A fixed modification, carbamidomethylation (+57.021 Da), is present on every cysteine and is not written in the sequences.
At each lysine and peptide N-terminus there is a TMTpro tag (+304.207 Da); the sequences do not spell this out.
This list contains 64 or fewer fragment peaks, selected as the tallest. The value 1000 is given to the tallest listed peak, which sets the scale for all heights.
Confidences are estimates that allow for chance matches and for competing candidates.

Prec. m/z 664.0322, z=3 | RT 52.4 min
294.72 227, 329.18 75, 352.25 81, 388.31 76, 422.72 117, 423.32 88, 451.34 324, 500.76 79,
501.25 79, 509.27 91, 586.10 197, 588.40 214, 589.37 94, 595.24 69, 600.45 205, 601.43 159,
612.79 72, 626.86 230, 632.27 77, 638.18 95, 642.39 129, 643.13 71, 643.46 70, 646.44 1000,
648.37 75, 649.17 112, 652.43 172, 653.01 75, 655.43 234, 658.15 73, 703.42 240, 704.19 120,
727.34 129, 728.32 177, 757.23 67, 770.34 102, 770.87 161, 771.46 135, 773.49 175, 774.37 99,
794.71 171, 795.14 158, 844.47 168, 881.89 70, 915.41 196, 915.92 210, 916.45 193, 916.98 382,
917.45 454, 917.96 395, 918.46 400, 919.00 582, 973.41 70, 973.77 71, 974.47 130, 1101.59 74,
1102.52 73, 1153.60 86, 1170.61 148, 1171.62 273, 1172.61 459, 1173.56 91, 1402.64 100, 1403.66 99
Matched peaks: 451.34: y1, 588.40: y2, 294.72: y2 2+, 703.42: y3, 352.25: y3 2+, 509.27: y6 2+, 773.49: b6, 844.47: b7, 422.72: b7 2+, 973.41: b8, 1101.59: b9, 1402.64: b12, 770.87: b13 2+, 600.45: y8-H2O 2+, 642.39: b5-H2O, 1170.61: b10-H2O, 1171.62: b10-NH3, 658.15: parent-H2O 3+, 589.37: y2 isotope, 774.37: b6 isotope, 1403.66: b12 isotope
Matches:
1. GGPGSIAEQSVN[Deamidated]HK | 99%
Formula: C73[13C]14H142N20[15N]4O28 | Mass error: -1.4 ppm | Explained intensity: 28% | Backbone bonds with an ion: 7 of 13 | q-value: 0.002 | Taxon: Streptomyces formicae | Neutral mass: 1989.075 Da | Order taken from the database: G1-I6, S10-V11

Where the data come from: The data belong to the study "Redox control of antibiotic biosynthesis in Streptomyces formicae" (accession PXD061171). organism=Streptomyces formicae. Sample conditions: material: whole-cell biomass; medium: SFM agar; time: 5 days growth. Cleavage enzyme: trypsin. The instrument in this experiment was Orbitrap Eclipse; ions were fragmented by CID. Fragment m/z values are accurate only to about 0.5.